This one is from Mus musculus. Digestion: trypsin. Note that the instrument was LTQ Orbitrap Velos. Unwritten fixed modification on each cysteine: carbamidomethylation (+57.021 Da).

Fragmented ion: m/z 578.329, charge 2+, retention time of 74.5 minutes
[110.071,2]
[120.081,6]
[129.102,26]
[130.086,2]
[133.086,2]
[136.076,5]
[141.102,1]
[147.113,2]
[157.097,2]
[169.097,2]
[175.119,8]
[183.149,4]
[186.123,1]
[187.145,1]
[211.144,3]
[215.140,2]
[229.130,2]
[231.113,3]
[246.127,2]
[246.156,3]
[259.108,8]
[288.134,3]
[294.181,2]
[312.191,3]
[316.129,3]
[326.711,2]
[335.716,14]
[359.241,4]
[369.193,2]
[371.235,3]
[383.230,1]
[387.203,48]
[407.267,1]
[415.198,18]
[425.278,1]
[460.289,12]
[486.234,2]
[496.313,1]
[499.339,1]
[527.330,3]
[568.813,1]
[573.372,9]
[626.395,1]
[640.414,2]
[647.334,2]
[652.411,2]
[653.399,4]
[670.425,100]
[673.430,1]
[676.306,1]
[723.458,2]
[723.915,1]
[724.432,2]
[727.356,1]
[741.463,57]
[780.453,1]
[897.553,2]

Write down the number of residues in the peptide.
Peptide length = 11 residues.

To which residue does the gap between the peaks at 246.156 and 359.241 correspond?
The gap comes to 113.085. The residue that fits is leucine or isoleucine (L/I), residue mass 113.084.

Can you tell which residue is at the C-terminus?
Arginine, i.e. R.

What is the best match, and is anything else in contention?
[Gln->pyro-Glu]-QFGVAPLTIAR (prob. 99%)

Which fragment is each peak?
120.081: F immonium
129.102: GV-CO internal
141.102: AP-CO internal
157.097: GV internal
169.097: AP internal
175.119: y1
183.149: PL-CO internal
187.145: LT-CO internal
211.144: PL internal
215.140: LT internal
229.130: y2-NH3
231.113: a2
246.156: y2
259.108: b2
288.134: a3
294.181: PLT-H2O internal
312.191: PLT internal
316.129: b3
326.711: y6-H2O^2
335.716: y6^2
359.241: y3
371.235: y7^2
383.230: APLT internal
387.203: a4
415.198: b4
425.278: PLTI internal
460.289: y4
486.234: b5
496.313: PLTIA internal
573.372: y5
652.411: y6-H2O
653.399: y6-NH3
670.425: y6
723.458: y7-H2O
724.432: y7-NH3
741.463: y7
897.553: y9

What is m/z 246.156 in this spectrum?
Ion: y2. m/z: 246.156. Corresponds to the last 2 residues (AR), charge 1+.

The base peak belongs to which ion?
The m/z 670.425 peak is y6, meaning the last 6 residues (PLTIAR), charge 1+.

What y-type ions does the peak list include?
y1, y2, y3, y4, y5, y6, y7 and y9.

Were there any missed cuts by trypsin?
No missed cleavages.